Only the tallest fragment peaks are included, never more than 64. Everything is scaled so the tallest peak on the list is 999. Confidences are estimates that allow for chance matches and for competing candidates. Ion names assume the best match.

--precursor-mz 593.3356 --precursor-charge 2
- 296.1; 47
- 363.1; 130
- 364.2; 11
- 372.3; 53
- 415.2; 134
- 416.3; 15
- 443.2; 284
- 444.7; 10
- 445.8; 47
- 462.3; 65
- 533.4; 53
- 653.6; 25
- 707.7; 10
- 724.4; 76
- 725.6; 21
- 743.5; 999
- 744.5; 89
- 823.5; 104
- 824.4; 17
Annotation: 363.1 is y3, 462.3 is y4, 533.4 is y5, 743.5 is y7, 372.3 is y7²⁺, 445.8 is y8²⁺, 296.1 is b3, 443.2 is b4, 653.6 is b6, 724.4 is b7, 823.5 is b8, 415.2 is a4, 364.2 is y3 iso1, 744.5 is y7 iso1, 824.4 is b8 iso1
Proposed peptide: [Gln->pyro-Glu]-QIAFPLAVTSR (99%)
Molecular formula: C55H88N14O15; Error: +1.1 ppm; Cleavages seen: 5 of 10; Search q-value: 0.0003; Measured neutral mass: 1184.657 Da; Stretches of unproven order: Q1-A3, P5-L6, T9-R11

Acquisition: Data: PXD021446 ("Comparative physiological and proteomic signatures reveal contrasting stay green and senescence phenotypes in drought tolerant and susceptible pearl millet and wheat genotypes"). Species in the dataset: Triticum aestivum and [Pennisetum] glaucum subsp. monodii. Comparative physiological and proteomic study of drought stress responses in drought-tolerant and susceptible genotypes of pearl millet (843-22B, ICTP8203) and wheat (White Fife, TRI 5630). Roots, leaves and seeds were collected from well-watered control and drought-stressed plants with four biological replicates per condition to define stay-green and senescence proteome signatures. The sample: extract: total protein, SDS-PAGE pre-fractionated, in-gel tryptic digest. The protein sample was treated with trypsin for digestion. Acquired on LTQ Orbitrap Elite with CID. MS2 resolution: low (0.5 m/z tolerance).